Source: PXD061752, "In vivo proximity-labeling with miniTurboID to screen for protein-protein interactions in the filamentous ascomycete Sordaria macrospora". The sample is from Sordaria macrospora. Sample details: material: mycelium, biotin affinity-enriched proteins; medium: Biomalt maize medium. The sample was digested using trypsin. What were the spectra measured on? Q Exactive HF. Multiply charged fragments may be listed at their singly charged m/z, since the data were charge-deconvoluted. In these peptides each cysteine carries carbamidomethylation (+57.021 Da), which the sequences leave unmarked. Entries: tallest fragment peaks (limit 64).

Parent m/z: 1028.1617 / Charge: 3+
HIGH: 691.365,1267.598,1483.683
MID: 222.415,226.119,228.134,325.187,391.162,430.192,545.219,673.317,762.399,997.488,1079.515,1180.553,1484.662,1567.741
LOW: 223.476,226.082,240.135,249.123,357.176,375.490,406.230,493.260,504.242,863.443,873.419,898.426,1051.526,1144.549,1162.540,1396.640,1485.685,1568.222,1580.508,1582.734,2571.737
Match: KEGDDKPQVFENIVSESTS(fo)TTAPTSSATK, uncertain, 45%; alternatively KEGDDKPQVFENIVSESTST(fo)TAPTSSATK, outside chance, 20%; alternatively KEGDDKPQVFENIVSEST(fo)STTAPTSSATK, outside chance, 15%; alternatively KEGDDKPQVFENIVSES(fo)TSTTAPTSSATK, outside chance, 5%
These differ only in where the modification sits.
Source protein: Uncharacterized protein (SMACR_01282, A0A8S8ZXI4)
Labelled peaks (top candidate): 691.365 y7+, 1267.598 y13+, 1483.683 y15+, 762.399 y8+, 1079.515 y11+, 226.119 int PQ, 673.317 b6+, 1180.553 y12+, 391.162 int FEN, 545.219 b5+, 325.187 int PQV, 997.488 b9+, 228.134 int QV, 430.192 b4+, 1582.734 y16+, 240.135 b2-H2O+, 1162.540 y12-H2O+, 357.176 int ENI, 863.443 y9+, 504.242 int QVFE, 898.426 b8+, 493.260 y5+, 1396.640 y14+, 406.230 y4+, 1144.549 b10+